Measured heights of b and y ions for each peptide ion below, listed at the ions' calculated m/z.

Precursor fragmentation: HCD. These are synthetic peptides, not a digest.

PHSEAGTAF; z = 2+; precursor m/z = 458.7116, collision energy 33
166.086 100 y1
235.119 36 b2
237.123 20 y2
322.151 4 b3
451.194 11 b4
522.231 12 b5
579.252 15 b6
680.300 19 b7
751.337 13 b8

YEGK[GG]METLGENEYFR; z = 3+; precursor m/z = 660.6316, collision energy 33
175.119 18 y1
243.129 6 y3^2
293.113 21 b2
322.187 12 y2
350.135 3 b3
485.251 24 y3
514.246 2 y8^2
592.273 5 b4
614.293 17 y4
723.313 3 b5
728.336 41 y5
852.356 6 b6
857.379 17 y6
914.400 100 y7
953.403 9 b7
1027.484 19 y8
1128.532 11 y9
1388.615 9 y11

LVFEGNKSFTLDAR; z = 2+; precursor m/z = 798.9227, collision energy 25
175.119 9 y1
213.160 27 b2
246.156 69 y2
360.228 8 b3
361.183 8 y3
474.267 5 y4
489.271 8 b4
546.292 3 b5
554.791 10 y10^2
575.315 12 y5
619.312 12 y11^2
660.335 5 b6
692.846 100 y12^2
722.383 13 y6
742.381 17 y13^2
788.430 5 b7
809.415 42 y7
875.462 3 b8
937.510 16 y8
1022.531 3 b9
1051.553 12 y9
1108.575 26 y10
1236.662 2 b11
1237.617 14 y11
1351.689 31 b12
1384.686 22 y12

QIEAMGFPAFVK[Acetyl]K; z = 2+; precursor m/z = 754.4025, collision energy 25
147.113 20 y1
242.150 34 b2
317.218 24 y2
371.193 8 b3
416.287 12 y3
442.230 8 b4
731.445 100 y6
878.513 20 y7
935.535 94 y8
1066.575 34 y9
1137.613 29 y10
1266.655 61 y11

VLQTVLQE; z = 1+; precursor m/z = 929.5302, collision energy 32
213.160 44 b2
276.119 26 y2
341.218 74 b3
389.203 18 y3
442.266 100 b4
488.271 3 y4
541.334 32 b5
589.319 3 y5
654.419 11 b6
782.477 2 b7

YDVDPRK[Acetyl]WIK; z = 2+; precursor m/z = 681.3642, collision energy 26
147.113 12 y1
260.197 6 y2
279.098 16 b2
378.166 6 b3
435.271 100 y6^2
492.785 3 y7^2
493.193 31 b4
542.319 50 y8^2
551.769 5 b8^2
599.833 8 y9^2
608.311 5 b9^2
869.536 58 y6
916.452 2 b7
984.562 5 y7
1083.631 3 y8
1102.532 10 b8
1215.616 17 b9

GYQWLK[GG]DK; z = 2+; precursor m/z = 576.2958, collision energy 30
147.113 20 y1
221.092 23 b2
262.140 15 y2
349.151 26 b3
466.253 5 y6^2
504.278 50 y3
535.230 8 b4
547.785 7 y7^2
617.362 50 y4
648.314 4 b5
803.441 100 y5
890.452 5 b6
931.500 26 y6